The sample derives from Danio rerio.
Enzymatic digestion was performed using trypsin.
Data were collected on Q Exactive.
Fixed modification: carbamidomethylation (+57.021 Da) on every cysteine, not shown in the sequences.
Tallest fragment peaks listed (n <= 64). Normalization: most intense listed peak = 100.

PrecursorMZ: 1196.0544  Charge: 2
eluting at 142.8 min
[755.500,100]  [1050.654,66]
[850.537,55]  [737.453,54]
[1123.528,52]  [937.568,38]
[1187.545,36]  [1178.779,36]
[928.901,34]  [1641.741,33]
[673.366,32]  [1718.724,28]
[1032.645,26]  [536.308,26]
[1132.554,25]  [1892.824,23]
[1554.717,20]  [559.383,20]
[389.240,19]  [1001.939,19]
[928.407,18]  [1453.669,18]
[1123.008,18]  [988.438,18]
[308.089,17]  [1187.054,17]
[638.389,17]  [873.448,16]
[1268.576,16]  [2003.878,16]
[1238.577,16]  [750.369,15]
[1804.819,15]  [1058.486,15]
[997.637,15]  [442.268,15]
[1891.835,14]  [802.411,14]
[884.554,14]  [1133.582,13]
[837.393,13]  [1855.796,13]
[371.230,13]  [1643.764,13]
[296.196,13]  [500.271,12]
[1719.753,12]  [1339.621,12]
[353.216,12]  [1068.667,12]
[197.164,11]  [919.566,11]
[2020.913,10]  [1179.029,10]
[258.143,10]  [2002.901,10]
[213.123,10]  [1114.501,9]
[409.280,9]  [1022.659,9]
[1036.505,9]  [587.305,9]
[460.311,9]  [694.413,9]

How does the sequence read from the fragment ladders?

Converting the precursor at m/z 1196.0544 (2+) to neutral mass gives 2390.094 Da.

Reading the y ions from the C-terminus, with water plus a proton (19.018) as the start:
y 389.240: +370.222 = an open gap
y 536.308: +147.068 = F
y 673.366: +137.058 = H
y 802.411: +129.045 = E
y 873.448: +71.037 = A
y 1036.505: +163.057 = Y
y 1123.528: +87.023 = S
y 1339.621: +216.093 = perhaps D + T, or E + S (order unknown)
y 1453.669: +114.048 = N
y 1554.717: +101.048 = T
y 1641.741: +87.024 = S
y 1804.819: +163.078 = Y
y 1891.835: +87.016 = S
Delta (MH+ - last y): 499.27 = an open gap

b series read N-terminus first; origin at a proton (1.007):
b 371.230: +370.223 = an open gap
b 500.271: +129.041 = E
b 587.305: +87.034 = S
b 750.369: +163.064 = Y
b 837.393: +87.024 = S
b 1268.576: +431.183 = an open gap
b 1855.796: +587.220 = an open gap

That gives [gap 370.223]ESYSTN[gap 216.093]SYAEHF[gap 370.222]; these steps do not settle the rest.

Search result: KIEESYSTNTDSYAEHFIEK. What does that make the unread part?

370.223 = KIE (calculated 370.222)
216.093 = TD (calculated 216.075)
370.222 = IEK (calculated 370.222)
Its calculated mass is 2390.091 Da, and the precursor gives 2390.094.

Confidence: confident
Marked peaks: y9 1123.528; parent-NH3^2+ 1187.545; b16^2+ M+1 928.901; y14 1641.741; y5 673.366; b15 1718.724; y4 536.308; y16 M+1 1892.824; y13 1554.717; y3 389.240; b17^2+ 1001.939; b16^2+ 928.407; y12 1453.669; b19^2+ 1123.008; parent-H2O^2+ 1187.054; y7 873.448; b11 1268.576; y17-NH3 2003.878; y10 1238.577; b6 750.369; y15 1804.819; b18^2+ 1058.486; y16 1891.835; y6 802.411; b7 837.393; b16 1855.796; b3 371.230; b4 500.271; y11 1339.621; b3-H2O 353.216; y17 2020.913; y2-H2O 258.143; b17 2002.901; b19-NH3^2+ 1114.501; y8 1036.505; b5 587.305